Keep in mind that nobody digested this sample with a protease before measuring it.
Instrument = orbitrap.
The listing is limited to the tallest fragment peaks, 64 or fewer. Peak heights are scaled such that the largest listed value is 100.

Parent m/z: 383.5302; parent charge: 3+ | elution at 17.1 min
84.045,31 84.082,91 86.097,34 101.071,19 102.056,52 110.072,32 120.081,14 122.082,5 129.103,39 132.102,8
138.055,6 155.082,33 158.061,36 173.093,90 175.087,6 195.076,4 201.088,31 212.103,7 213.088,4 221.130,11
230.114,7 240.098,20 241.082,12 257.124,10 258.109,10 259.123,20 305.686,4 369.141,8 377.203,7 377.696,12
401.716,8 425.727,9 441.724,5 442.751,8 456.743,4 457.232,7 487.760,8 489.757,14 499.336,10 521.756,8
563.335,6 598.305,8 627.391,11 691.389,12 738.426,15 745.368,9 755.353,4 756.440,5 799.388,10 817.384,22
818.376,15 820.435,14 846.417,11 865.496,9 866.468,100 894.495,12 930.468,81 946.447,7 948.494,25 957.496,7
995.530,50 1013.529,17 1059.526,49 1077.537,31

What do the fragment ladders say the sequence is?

The precursor's neutral mass is 1147.569 Da, given m/z 383.5302 and charge 3+.

With water plus a proton (19.018) as the starting point, the y ladder from the C-terminus reads:
y1 132.102: +113.084 = L/I
y? 563.335: +431.233 = a gap that this step does not resolve
y? 691.389: +128.054 = Q
y? 820.435: +129.046 = E
y? 948.494: +128.059 = Q
y? 1077.537: +129.043 = E
Interval from the last y ion to the full peptide (MH+): 71.04 = A

Putting the steps together: AEQEQ[gap 431.233]L. This is not a full sequence. L stands for leucine or isoleucine, which have the same mass.

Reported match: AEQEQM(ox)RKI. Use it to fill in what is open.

431.233: M(ox)RK, 431.231 by calculation
Whole peptide: calculated 1147.566 Da, measured 1147.569.

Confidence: confident, 99%
Interpreted peaks: y1 (132.102); y4 (563.335); y5 (691.389); y6 (820.435); y7 (948.494); y8 (1077.537); b2 (201.088); y4-CH4SO (499.336); y5-CH4SO (627.391); y6-CH4SO (756.440); y6-H2O(2+) (401.716); y8-H2O (1059.526); a2 (173.093); imm E-H2O (84.045); imm K-NH3 (84.082); imm L/I (86.097); imm Q (101.071); imm E (102.056)